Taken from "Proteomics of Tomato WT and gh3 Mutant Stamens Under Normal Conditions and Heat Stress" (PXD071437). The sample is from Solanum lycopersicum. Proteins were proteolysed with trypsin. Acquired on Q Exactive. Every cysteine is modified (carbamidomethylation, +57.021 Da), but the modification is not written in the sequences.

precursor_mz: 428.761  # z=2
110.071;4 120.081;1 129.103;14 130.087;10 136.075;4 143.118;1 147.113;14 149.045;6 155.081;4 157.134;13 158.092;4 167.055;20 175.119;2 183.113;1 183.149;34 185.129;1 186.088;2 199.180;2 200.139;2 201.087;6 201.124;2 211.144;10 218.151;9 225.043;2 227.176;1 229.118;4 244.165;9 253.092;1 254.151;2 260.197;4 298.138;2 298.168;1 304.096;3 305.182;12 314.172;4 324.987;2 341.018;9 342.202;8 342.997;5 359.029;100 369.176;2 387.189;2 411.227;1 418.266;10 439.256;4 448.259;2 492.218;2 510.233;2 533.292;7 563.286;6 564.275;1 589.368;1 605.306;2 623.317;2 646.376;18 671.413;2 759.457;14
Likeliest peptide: PLLDLSAK - 0.99
Modifications: none
Calculated monoisotopic mass: 855.5066 Da
Backbone bonds with an ion: 7 of 7
Identified fragments: 147.113: y1, 218.151: y2, 305.182: y3, 418.266: y4, 533.292: y5, 646.376: y6, 759.457: y7, 211.144: b2, 439.256: b4, 129.103: y1-H2O, 130.087: y1-NH3, 200.139: y2-H2O, 201.124: y2-NH3, 183.149: a2, 342.202: internal LLD, 387.189: internal DLSA